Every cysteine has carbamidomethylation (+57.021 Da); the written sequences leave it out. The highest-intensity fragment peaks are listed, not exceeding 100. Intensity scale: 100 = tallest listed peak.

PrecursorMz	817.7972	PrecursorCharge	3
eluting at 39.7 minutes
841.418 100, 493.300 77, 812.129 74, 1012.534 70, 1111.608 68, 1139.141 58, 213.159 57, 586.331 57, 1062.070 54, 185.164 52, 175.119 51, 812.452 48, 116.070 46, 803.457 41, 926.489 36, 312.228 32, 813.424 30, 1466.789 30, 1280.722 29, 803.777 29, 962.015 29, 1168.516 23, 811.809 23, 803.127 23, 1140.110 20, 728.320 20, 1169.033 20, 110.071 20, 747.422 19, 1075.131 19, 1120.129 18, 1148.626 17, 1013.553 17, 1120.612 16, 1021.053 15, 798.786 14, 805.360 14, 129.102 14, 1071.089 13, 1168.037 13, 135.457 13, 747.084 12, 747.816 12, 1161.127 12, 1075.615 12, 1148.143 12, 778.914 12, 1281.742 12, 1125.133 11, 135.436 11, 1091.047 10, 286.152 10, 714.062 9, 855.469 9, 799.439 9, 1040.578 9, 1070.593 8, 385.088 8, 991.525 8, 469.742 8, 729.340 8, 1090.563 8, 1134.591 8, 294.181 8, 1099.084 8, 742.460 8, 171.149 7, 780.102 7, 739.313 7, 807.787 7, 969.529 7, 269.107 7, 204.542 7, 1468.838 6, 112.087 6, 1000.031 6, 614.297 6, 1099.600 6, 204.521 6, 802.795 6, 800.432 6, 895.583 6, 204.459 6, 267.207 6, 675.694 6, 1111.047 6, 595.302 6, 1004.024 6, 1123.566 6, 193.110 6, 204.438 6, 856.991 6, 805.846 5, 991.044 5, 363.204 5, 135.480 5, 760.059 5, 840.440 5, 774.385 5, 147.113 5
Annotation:
y8^2 493.300
prec-17^3 812.129
y18-17^2 1012.534
y20-17^2 1111.608
b21^2 1139.141
b2 213.159
y10^2 586.331
y19-17^2 1062.070
a2 185.164
y1 175.119
y16-17^2 926.489
b3 312.228
b14 1466.789
b12 1280.722
y17-17^2 962.015
prec-18^3 811.809
y20^3 13C 747.422
y20^2 1120.129
y18^2 1021.053
y19^2 13C 1071.089
y20^3 747.084
y21-17^2 1161.127
y13^2 778.914
y2-17 286.152
y19^3 714.062
b16^2 855.469
y19^2 1070.593
y6 742.460
y21^3 780.102
immonium R-17 112.087
b9 895.583
y3-17^2 193.110
ID: IVVVTAGVRQQEGESRLNLVQR (confidence 90%)
PTMs: none; Chemical formula: C104H183N35O33; Calculated mass: 2450.3718 Da; Error: -0.8 ppm; Matched intensity: 52%; Bond coverage: 9 of 21; Neutral mass: 2450.370 Da; Residues the ladder does not order: T5-R9, Q10-E12, G13-E14, S15-R16, L17-Q21

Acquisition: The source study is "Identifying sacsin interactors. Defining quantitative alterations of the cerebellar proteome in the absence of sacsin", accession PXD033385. Organisms in this study: Homo sapiens and Mus musculus. Recorded for this sample: strain: C57BL/6; material: cerebellum; genotype: wild type; extract: whole tissue lysate (8 M urea); method: Orbitrap Exploris 480. Enzyme used for proteolysis: trypsin. For these spectra the fragmentation method was HCD.